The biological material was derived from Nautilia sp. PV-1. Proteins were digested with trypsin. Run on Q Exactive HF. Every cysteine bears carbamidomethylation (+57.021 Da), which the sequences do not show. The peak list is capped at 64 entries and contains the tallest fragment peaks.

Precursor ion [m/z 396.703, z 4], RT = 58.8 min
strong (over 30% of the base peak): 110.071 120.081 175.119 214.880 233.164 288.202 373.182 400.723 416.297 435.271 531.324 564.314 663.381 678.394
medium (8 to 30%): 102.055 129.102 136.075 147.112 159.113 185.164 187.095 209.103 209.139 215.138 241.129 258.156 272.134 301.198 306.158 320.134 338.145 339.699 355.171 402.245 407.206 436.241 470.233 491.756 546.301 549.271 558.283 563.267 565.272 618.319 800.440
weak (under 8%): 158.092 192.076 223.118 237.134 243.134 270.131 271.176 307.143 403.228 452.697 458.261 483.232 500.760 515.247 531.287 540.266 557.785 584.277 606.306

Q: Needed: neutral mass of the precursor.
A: From (m/z − 1.00728) × 4 we get 1582.783 Da.

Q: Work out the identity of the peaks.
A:
- 102.055: E immonium
- 110.071: H immonium
- 120.081: F immonium
- 158.092: y1-NH3
- 175.119: y1
- 187.095: b3++
- 209.103: int AH
- 209.139: int HV-CO
- 237.134: int HV
- 241.129: b2-NH3
- 258.156: b2
- 271.176: y2-NH3
- 272.134: int RD
- 288.202: y2
- 320.134: int EAH-H2O
- 338.145: int EAH
- 355.171: b3-H2O
- 373.182: b3
- 400.723: y6++
- 435.271: y3
- 436.241: y7++
- 452.697: b8-NH3++
- 470.233: b4
- 483.232: int RDPN
- 491.756: y8-H2O++
- 500.760: y8++
- 546.301: y4-H2O
- 549.271: y9-NH3++
- 557.785: y9++
- 558.283: y9++ isotope
- 564.314: y4
- 584.277: b5
- 606.306: y10++
- 663.381: y5
- 800.440: y6

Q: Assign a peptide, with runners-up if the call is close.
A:
- TRDPNEAHVEFLR (99%)

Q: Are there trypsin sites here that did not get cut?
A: Yes: after R2 (1 in all).

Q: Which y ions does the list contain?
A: y1, y2, y3, y4, y5, y6, y7, y8, y9 and y10.